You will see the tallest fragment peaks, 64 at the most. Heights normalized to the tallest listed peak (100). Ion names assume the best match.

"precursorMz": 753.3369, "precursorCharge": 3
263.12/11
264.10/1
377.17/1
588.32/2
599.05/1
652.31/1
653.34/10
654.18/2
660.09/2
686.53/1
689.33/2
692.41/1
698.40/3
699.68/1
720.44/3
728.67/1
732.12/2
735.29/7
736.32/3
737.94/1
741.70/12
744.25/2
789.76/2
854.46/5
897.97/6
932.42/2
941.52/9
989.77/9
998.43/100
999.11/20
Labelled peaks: y2 = 263.12, b12^2+ = 789.76, b13^2+ = 854.46, b14^2+ = 897.97, b15^2+ = 941.52, b16^2+ = 998.43, b16-H2O^2+ = 989.77, a5 = 720.44
ID: (+229.16)-SNSETQTENSDRESSNPF - 0.90
Modifications: a TMT 6/10/11-plex tag on the N-terminus
Bond coverage: 5 of 17
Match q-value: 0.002
Taxon: Rattus norvegicus
Measured neutral mass: 2256.989 Da
Residues whose order the peaks leave open: S1-R12, P17-F18

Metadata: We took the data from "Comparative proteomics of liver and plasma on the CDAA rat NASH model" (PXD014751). The analysed material came from Rattus norvegicus. Conditions of this sample: strain: Han Wistar (RjHan:WI); time: 12 weeks on diet; diet: CDAA and CSAA animals mixed in one TMT plex. The protein sample was treated with trypsin for digestion. Mass spectrometer Orbitrap Fusion Lumos, fragmentation CID. Fragment m/z values are accurate only to about 0.5.